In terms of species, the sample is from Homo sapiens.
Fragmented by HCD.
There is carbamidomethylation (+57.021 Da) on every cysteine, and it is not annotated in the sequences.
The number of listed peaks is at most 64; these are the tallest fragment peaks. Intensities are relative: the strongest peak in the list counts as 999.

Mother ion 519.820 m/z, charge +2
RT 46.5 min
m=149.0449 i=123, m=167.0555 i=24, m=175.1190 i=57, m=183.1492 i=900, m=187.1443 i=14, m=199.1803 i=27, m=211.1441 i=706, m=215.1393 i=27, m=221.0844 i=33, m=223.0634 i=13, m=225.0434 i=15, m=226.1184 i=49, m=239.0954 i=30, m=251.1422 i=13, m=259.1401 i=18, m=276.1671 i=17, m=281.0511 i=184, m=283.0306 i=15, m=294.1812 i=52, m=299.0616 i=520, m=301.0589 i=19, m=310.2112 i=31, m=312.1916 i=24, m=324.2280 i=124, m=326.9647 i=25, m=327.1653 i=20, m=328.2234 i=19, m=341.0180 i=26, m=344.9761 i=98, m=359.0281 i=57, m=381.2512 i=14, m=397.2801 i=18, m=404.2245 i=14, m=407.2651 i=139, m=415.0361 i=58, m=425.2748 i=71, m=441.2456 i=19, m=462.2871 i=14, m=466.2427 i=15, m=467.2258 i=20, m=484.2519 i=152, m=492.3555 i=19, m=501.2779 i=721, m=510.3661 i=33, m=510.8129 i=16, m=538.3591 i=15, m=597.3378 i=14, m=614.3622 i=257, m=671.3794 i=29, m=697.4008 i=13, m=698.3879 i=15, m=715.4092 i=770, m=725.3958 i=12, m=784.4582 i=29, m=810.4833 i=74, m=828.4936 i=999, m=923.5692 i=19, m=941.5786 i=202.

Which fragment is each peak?
y7+ = 828.4936 | a2+ = 183.1492 | y6+ = 715.4092 | y4+ = 501.2779 | b2+ = 211.1441 | y5+ = 614.3622 | y8+ = 941.5786 | y4-NH3+ = 484.2519 | b4-H2O+ = 407.2651 | b3+ = 324.2280 | y7-H2O+ = 810.4833 | b4+ = 425.2748 | y1+ = 175.1190 | int(TLP-H2O) = 294.1812 | int(PQ) = 226.1184 | a5+ = 510.3661 | int(LLT-H2O) = 310.2112 | int(LT) = 215.1393 | int(TLP) = 312.1916 | int(PQT) = 327.1653 | int(LLT) = 328.2234 | y8-H2O+ = 923.5692 | a4+ = 397.2801 | y2-NH3+ = 259.1401 | y2+ = 276.1671 | prec-H2O++ = 510.8129 | b5+ = 538.3591 | y6-NH3+ = 698.3879 | int(LT-CO) = 187.1443 | y3+ = 404.2245 | y5-NH3+ = 597.3378 | y8-H2O++ = 462.2871 | y6-H2O+ = 697.4008 | y4++ = 251.1422

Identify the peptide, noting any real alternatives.
1. PLLTLPQTR, 99%